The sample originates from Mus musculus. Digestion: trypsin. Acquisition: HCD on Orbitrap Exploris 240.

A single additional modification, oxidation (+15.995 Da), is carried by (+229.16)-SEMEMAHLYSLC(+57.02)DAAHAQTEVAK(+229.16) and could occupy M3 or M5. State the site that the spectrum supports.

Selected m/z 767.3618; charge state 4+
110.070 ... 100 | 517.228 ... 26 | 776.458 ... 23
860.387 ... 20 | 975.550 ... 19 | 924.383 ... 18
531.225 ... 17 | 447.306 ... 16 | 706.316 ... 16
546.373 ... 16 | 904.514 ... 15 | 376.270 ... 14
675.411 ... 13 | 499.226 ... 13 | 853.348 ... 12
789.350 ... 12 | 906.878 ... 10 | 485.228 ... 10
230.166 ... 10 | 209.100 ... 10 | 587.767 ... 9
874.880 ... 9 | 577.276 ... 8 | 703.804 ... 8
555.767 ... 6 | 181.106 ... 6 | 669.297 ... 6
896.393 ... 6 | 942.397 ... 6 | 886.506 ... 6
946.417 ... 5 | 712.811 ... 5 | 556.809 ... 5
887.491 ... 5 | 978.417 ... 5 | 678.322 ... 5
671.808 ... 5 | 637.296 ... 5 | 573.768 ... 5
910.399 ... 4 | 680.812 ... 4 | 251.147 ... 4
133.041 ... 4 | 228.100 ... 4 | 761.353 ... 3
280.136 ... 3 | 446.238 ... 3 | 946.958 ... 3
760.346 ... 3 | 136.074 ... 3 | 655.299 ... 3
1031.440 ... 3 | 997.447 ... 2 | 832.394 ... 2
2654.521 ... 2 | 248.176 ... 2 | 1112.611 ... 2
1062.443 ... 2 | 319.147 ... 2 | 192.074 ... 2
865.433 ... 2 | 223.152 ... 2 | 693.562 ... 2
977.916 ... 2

Site assignment: M5 ((+229.16)-SEMEM(+15.99)AHLYSLC(+57.02)DAAHAQTEVAK(+229.16)). The site that agrees with b3+ at 577.276 and b4+ at 706.316 is M5 and not M3.

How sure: 99%
Peak annotations: 376.27 (y1+), 447.31 (y2+), 546.37 (y3+), 675.41 (y4+), 776.46 (y5+), 904.51 (y6+), 975.55 (y7+), 1112.61 (y8+), 556.81 (y8++), 865.43 (y14++), 946.96 (y15++), 446.24 (b2+), 577.28 (b3+), 706.32 (b4+), 853.35 (b5+), 924.38 (b6+), 531.23 (b7++), 587.77 (b8++), 669.30 (b9++), 712.81 (b10++), 906.88 (b13++), 942.40 (b14++), 977.92 (b15++), 886.51 (y6-H2O+), 887.49 (y6-NH3+), 789.35 (b5-CH4SO+), 860.39 (b6-CH4SO+), 997.45 (b7-CH4SO+), 703.80 (b10-H2O++), 760.35 (b11-H2O++), 678.32 (a4+), 896.39 (a6+), 181.11 (AH-CO internal), 209.10 (AH internal), 223.15 (HL-CO internal), 251.15 (HL internal), 280.14 (AAH internal), 110.07 (immonium H), 133.04 (immonium C(cam)), 136.07 (immonium Y), 230.17 (tag ion)